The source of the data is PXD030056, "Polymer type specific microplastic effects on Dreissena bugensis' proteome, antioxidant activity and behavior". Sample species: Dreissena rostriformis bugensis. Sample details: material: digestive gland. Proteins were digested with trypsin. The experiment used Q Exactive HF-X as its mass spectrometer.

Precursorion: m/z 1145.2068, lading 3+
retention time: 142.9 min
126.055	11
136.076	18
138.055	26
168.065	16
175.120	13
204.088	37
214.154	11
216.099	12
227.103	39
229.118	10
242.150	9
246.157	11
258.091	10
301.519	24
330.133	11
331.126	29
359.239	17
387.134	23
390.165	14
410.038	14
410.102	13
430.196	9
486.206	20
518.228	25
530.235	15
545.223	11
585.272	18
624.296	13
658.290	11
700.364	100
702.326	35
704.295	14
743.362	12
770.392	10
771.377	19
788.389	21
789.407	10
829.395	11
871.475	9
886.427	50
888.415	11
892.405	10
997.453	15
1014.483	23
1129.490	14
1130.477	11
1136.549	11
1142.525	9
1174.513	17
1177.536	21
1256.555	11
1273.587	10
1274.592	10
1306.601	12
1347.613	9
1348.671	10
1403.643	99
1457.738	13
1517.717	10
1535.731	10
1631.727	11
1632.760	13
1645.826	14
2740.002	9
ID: QILGDDFPC(+57.02)EVVSQDVDLPEYQGEPEDIAR (90%)
Calculated mass: 3432.5667 Da
Mass error: +9.3 ppm
Share of listed intensity explained: 60%
Cleavages seen: 13 of 29
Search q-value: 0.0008
Protein: Inosine triphosphate pyrophosphatase (DPMN_092848, A0A9D4L4F8)
Location: 47-76
Order not fixed by the main ion series: Q1-I2, L3-P8, C9-V11, V12-V16, D17-L18, Q22-G23, P25-D27
Peaks accounted for: [(136.076, "Y immonium"), (175.120, "y1+"), (214.154, "a2+"), (216.099, "SQ internal"), (227.103, "PE internal"), (229.118, "EV internal"), (242.150, "b2+"), (246.157, "y2+"), (258.091, "PC(+57.02) internal"), (331.126, "SQD internal"), (359.239, "y3+"), (387.134, "PC(+57.02)E internal"), (390.165, "PEY internal"), (430.196, "VSQD internal"), (518.228, "PEYQ internal"), (585.272, "PC(+57.02)EVV internal"), (624.296, "b6-H2O+"), (700.364, "y6+"), (702.326, "y12++"), (771.377, "b7-H2O+"), (829.395, "y7+"), (886.427, "b8+"), (997.453, "y9-NH3+"), (1014.483, "y9+"), (1177.536, "y10+"), (1256.555, "b11-H2O+"), (1274.592, "b11+"), (1306.601, "y11+"), (1403.643, "y12+"), (1631.727, "y14+")]